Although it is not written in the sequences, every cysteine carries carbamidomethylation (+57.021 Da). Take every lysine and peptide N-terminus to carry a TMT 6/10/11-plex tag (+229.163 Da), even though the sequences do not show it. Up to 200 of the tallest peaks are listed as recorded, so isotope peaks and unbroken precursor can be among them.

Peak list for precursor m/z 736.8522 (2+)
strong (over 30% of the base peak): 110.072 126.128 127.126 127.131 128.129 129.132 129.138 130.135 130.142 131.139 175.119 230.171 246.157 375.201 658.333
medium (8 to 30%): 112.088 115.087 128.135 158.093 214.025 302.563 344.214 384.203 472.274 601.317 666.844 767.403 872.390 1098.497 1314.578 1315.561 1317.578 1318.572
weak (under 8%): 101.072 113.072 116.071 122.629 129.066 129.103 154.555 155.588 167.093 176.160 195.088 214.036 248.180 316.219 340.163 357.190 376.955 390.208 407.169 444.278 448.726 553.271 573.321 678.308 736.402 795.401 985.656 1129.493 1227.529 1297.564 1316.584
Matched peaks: 175.119: y1 +R, 246.157: y2 +A, 375.201: y3 +E, 678.308: y6 +TSD, 872.390: y8 +GH, 1129.493: y10 +QE, 344.214: b1 +N, 472.274: b2 +Q, 601.317: b3 +E, 658.333: b4 +G, 795.401: b5 +H, 448.726: b6^2 +T, 1098.497: b8 +SD, 158.093: y1-NH3, 357.190: y3-H2O, 316.219: a1, 444.278: a2, 573.321: a3, 767.403: a5, 167.093: int. GH-CO, 195.088: int. GH, 101.072: imm Q, 110.072: imm H, 112.088: imm R-NH3, 230.171: whole tag, 126.128: reporter, 127.126: reporter, 127.131: reporter, 128.129: reporter, 128.135: reporter, 129.132: reporter, 129.138: reporter, 130.135: reporter, 130.142: reporter, 131.139: reporter
Proposed sequence: NQEGHTSDEAR
Certainty: 0.99
Modified residues: only the fixed ones
Molecular formula: C55[13C]4H94N19[15N]O24
Theoretical neutral mass: 1471.6854 Da
Precursor error: +3.0 ppm
Backbone bonds with an ion: 9 of 10
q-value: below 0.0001
Protein: NFX1-type zinc finger-containing protein 1 (Znfx1, Q8R151)
Residues: 77-87
Taxon: Mus musculus
Precursor neutral mass: 1471.690 Da

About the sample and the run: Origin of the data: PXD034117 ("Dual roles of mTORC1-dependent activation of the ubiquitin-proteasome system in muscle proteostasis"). The sample was taken from Mus musculus. The sample: material: skeletal muscle. Protease: trypsin. Instrument: Q Exactive HF.